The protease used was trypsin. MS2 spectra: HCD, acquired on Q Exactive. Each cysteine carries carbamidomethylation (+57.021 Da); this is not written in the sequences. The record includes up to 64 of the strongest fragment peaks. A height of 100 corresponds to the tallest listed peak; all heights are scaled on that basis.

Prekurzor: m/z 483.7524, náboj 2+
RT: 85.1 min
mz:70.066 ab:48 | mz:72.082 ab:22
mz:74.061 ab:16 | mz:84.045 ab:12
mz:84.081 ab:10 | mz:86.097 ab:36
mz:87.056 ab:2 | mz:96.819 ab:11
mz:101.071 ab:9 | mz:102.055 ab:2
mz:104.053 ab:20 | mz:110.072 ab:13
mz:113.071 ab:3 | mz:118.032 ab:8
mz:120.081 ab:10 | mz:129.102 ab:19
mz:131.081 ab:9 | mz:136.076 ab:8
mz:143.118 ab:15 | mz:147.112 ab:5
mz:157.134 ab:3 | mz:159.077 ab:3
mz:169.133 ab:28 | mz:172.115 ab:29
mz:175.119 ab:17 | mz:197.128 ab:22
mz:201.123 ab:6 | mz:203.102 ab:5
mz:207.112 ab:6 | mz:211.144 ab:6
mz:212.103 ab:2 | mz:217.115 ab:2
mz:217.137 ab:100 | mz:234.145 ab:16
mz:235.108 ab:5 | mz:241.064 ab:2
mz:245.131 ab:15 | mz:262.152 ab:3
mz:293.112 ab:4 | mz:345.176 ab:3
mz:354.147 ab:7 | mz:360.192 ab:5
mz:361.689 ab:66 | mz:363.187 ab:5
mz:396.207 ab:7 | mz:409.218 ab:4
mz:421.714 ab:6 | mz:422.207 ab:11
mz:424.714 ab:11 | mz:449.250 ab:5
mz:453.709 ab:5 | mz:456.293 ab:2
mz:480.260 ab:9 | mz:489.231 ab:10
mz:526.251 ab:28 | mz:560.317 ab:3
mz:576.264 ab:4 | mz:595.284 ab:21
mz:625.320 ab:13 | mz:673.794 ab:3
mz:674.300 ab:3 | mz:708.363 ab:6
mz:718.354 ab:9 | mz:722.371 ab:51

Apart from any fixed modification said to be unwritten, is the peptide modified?
Modifications to report: none.

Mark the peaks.
immonium P = 70.066, immonium V = 72.082, immonium E-H2O = 84.045, immonium K-NH3 = 84.081, immonium L/I = 86.097, immonium E = 102.055, immonium M = 104.053, y1-H2O = 129.102, immonium Y = 136.076, y1 = 147.112, int(PV-CO) = 169.133, int(PV) = 197.128, int(LP) = 211.144, y2-NH3 = 217.115, a2 = 217.137, y2 = 234.145, b2 = 245.131, int(YE) = 293.112, y3-H2O = 345.176, int(PVY) = 360.192, y6 2+ = 361.689, y3 = 363.187, int(PVYE) = 489.231, y4 = 526.251, int(PVYES) = 576.264, y5 = 625.320, y6 = 722.371

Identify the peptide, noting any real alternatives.
MLPVYESK (confidence 0.99)

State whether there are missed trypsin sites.
Missed sites: 0.

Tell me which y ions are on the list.
y1, y2, y3, y4, y5 and y6.